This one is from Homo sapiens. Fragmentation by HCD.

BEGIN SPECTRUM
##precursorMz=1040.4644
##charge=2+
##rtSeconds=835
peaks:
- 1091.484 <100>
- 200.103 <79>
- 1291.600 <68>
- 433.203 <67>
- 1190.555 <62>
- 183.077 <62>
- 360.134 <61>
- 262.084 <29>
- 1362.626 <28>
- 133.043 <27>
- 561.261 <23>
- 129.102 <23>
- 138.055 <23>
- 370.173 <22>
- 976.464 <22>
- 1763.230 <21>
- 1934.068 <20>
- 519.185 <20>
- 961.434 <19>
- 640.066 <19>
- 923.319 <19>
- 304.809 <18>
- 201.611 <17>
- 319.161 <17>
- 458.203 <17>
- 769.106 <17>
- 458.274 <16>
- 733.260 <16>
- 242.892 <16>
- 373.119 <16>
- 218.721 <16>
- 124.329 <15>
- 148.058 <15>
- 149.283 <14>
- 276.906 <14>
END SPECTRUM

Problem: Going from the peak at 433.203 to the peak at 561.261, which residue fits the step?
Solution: The distance between the peaks is 128.058, which fits the residue mass of glutamine (Q), 128.059.

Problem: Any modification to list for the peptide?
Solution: Affirmative: carbamidomethylation on C3.

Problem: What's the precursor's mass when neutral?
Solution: 2078.914 Da, calculated as (m/z − 1.00728) × 2.

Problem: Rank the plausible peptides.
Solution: AQC[Carbamidomethyl]TEQATVDTNSLQNGDK
Conf.: 99%
Also possible: none

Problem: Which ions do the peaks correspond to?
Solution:
y1-H2O	129.102
imm(C(cam))	133.043
b2-NH3	183.077
b2	200.103
int. C[Carbamidomethyl]T	262.084
y3	319.161
b3	360.134
y4	433.203
int. QC[Carbamidomethyl]TE	519.185
y5	561.261
y9	976.464
y10	1091.484
y11	1190.555
y12	1291.600
y13	1362.626

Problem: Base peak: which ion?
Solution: m/z 1091.484 is labelled y10, which refers to the last 10 residues (DTNSLQNGDK), charge 1+.

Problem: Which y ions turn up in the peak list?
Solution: y3, y4, y5, y9, y10, y11, y12 and y13.